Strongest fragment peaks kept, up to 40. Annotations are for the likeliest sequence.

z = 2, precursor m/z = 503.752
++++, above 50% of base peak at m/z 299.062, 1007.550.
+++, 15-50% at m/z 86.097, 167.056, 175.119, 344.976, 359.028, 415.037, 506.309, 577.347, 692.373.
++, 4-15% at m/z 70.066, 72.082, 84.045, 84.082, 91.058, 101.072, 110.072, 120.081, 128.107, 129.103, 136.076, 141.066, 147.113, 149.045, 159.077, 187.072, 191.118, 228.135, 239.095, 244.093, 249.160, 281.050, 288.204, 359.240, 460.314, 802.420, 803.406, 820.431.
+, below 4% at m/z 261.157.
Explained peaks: 84.05 imm(Q-NH3); 86.10 imm(L/I); 101.07 imm(Q); 120.08 imm(F); 159.08 a2; 175.12 y1; 187.07 b2; 288.20 y2; 359.24 y3; 506.31 y4; 577.35 y5; 692.37 y6; 802.42 y7-H2O; 803.41 y7-NH3; 820.43 y7
Potential peptides:
1. ADQDAFALR, almost certain
Elemental formula: C43H67N13O15; Monoisotopic mass: 1005.4880 Da; Explained intensity: 32%; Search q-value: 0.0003

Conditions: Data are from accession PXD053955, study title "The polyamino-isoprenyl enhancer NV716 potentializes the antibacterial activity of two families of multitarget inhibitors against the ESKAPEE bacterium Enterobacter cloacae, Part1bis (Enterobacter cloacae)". Sample organism: Enterobacter cloacae. The sample was digested using trypsin. Mass spectrometer: Q Exactive Plus. Fragment peaks have been charge-reduced to 1+ wherever their charge could be determined.